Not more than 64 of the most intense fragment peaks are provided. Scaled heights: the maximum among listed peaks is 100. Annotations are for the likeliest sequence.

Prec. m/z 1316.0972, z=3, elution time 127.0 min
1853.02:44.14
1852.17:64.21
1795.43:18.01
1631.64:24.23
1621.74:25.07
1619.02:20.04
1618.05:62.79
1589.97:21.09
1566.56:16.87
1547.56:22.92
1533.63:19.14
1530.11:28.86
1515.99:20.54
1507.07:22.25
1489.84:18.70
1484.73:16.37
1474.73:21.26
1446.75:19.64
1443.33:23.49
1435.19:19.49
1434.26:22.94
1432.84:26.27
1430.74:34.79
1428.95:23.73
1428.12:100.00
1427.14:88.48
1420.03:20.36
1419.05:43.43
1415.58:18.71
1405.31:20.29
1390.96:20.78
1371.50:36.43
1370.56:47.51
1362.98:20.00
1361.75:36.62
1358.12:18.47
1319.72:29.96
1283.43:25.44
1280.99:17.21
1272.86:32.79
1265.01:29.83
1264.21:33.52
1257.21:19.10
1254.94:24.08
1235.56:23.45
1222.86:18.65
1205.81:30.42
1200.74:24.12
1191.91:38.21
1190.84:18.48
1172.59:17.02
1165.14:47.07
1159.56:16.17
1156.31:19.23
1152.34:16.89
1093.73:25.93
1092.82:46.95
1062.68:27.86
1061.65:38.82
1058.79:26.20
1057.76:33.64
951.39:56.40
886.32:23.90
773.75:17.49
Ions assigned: 1092.82: y10 | 1205.81: y11 +L | 1361.75: y13 +GV | 1618.05: y16 +AQG | 1443.33: y28++ | 1061.65: b9 | 1190.84: b10 +E | 1319.72: b11 +E | 1432.84: b12 +L | 1165.14: b21++ | 1428.12: b27++ | 1533.63: b29++ +PN | 1589.97: b30++ +I | 1795.43: b34++ | 1852.17: b35++ +L | 1172.59: b10-H2O | 1156.31: b21-H2O++ | 1200.74: b22++ or y24++ | 1419.05: y14 or b27-H2O++ | 1062.68: b9 13C | 1093.73: y10 13C | 1619.02: y16 13C
Rank 1: HLQLAIRNDEELN[Deamidated]KLLGGVTIAQGGVLPNIQAVLLPK
Confidence: tentative, 40%
Lower-ranked matches: HLQLAIRNDEELNKLLGGVTIAQ[Deamidated]GGVLPNIQAVLLPK [speculative, 15%]; HLQLAIRNDEELNKLLGGVTIAQGGVLPNIQAVLLPK at M+1 [speculative, 10%]
Measured neutral mass: 3945.270 Da

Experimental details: Species of origin: Homo sapiens. Sample details: material: cancer cells. enzyme=trypsin. Peptides were fragmented with CID and the spectra were recorded on LTQ Orbitrap Velos. MS2 resolution: low (0.5 m/z tolerance).